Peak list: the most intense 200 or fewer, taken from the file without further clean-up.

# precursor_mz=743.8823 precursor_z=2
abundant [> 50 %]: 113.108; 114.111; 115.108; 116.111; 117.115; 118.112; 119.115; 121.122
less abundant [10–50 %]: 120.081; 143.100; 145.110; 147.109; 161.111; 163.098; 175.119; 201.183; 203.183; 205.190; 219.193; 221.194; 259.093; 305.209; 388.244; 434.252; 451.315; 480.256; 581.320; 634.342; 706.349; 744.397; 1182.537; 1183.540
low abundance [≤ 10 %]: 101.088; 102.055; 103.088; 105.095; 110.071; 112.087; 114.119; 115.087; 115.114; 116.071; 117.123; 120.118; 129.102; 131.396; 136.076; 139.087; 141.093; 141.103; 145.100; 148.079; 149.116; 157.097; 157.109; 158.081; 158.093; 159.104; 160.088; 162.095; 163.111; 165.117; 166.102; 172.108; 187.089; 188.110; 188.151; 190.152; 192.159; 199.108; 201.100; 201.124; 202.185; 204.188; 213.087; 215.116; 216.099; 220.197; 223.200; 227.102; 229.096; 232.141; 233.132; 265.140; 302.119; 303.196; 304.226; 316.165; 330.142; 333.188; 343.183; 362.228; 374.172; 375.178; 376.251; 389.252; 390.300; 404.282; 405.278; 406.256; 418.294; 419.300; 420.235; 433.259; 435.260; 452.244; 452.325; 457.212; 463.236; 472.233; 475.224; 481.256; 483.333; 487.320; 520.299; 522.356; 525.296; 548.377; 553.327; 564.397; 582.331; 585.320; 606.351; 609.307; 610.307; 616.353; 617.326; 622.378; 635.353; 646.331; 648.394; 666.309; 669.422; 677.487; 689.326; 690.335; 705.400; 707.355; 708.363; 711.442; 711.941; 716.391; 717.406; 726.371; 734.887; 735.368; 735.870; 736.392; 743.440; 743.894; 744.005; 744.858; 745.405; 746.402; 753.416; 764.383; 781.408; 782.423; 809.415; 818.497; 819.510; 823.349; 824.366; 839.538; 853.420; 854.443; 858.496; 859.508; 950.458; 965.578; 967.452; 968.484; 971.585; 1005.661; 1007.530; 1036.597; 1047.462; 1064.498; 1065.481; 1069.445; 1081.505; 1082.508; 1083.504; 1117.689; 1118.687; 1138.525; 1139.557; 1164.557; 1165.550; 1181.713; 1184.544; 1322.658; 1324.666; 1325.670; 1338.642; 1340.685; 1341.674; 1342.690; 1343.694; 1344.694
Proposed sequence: [iTRAQ8plex]-TNNFPEFTGR
Match confidence: 0.99
Also possible: nothing close
Modified residues: an iTRAQ 8-plex tag on the N-terminus | Chemical formula: C59[13C]7H99N18[15N]O20 | Matched intensity: 52% | Cleavages seen: 9 of 9 | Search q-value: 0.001 | Organism: Microcystis aeruginosa | Stretches of unproven order: none
Peak labels: 175.119 y1 | 232.141 y2 | 333.188 y3 | 480.256 y4 | 609.307 y5 | 706.349 y6 | 853.420 y7 | 967.452 y8 | 1081.505 y9 | 406.256 b1 | 520.299 b2 | 634.342 b3 | 781.408 b4 | 157.109 y1-H2O | 158.093 y1-NH3 | 215.116 y2-NH3 | 316.165 y3-NH3 | 463.236 y4-NH3 | 689.326 y6-NH3 | 475.224 y8-H2O 2+ | 1064.498 y9-NH3 | 617.326 b3-NH3 | 764.383 b4-NH3 | 606.351 a3 | 753.416 a4 | 734.887 prec-H2O 2+ | 735.368 prec-NH3 2+ | 102.055 imm E | 112.087 imm R-NH3 | 113.108 tag reporter | 114.111 tag reporter | 114.119 tag reporter | 115.108 tag reporter | 115.114 tag reporter | 116.111 tag reporter | 117.115 tag reporter | 118.112 tag reporter | 119.115 tag reporter | 120.118 tag reporter | 121.122 tag reporter | 481.256 y4 isotope | 610.307 y5 isotope | 690.335 y6-NH3 isotope | 707.355 y6 isotope | 708.363 y6 2nd isotope | 735.870 prec-NH3 2+ isotope | 1082.508 y9 isotope | 1083.504 y9 2nd isotope

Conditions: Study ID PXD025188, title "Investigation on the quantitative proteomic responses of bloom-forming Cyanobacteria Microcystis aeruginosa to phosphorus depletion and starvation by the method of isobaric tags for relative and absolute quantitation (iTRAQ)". Organism: Microcystis aeruginosa. Recorded for this sample: strain: FACHB-905; material: cells; medium: BG-11 with varied phosphorus; time: 7 days; mixed conditions: phosphorus 5.4 mg/L (2 replicates), 0.054 mg/L (3 replicates), 0 mg/L (3 replicates); fraction: SCX fraction 6. The digesting enzyme was trypsin. Acquisition details: instrument Q Exactive HF, fragmentation HCD.